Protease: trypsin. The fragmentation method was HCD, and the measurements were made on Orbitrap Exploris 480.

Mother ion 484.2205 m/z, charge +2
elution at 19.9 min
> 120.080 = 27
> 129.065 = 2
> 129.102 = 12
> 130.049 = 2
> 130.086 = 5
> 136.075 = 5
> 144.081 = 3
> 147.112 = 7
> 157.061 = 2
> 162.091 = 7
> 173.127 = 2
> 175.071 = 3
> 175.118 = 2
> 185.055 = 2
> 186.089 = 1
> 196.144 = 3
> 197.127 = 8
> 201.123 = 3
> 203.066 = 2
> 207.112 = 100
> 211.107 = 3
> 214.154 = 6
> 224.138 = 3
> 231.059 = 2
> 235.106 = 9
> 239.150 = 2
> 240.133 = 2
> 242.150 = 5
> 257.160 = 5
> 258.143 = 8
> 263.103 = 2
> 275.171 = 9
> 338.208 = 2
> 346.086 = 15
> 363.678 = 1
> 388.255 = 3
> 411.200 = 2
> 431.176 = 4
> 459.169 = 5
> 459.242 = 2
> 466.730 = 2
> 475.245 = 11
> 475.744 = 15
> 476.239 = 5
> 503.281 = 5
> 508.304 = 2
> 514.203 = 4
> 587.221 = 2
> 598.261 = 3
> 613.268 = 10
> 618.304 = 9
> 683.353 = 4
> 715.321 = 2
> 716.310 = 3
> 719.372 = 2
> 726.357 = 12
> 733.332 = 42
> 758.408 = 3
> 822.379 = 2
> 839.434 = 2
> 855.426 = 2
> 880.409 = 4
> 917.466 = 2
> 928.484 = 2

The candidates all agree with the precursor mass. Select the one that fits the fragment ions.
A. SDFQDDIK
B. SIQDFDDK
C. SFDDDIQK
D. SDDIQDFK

C
Number of matched b and y ions: 4 for A, 3 for B, 8 for C and 4 for D.

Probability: 99%
Fragment matches:
120.080 → immonium F
129.102 → y_1-H2O
130.086 → y_1-NH3
147.112 → y_1
203.066 → int. DD-CO
207.112 → a_2
214.154 → int. IQ-CO
231.059 → int. DD
235.106 → b_2
242.150 → int. IQ
257.160 → y_2-H2O
258.143 → y_2-NH3
263.103 → int. FD
275.171 → y_2
346.086 → int. DDD
388.255 → y_3
459.169 → int. DDDI
503.281 → y_4
618.304 → y_5
715.321 → y_6-H2O
716.310 → y_6-NH3
733.332 → y_6
880.409 → y_7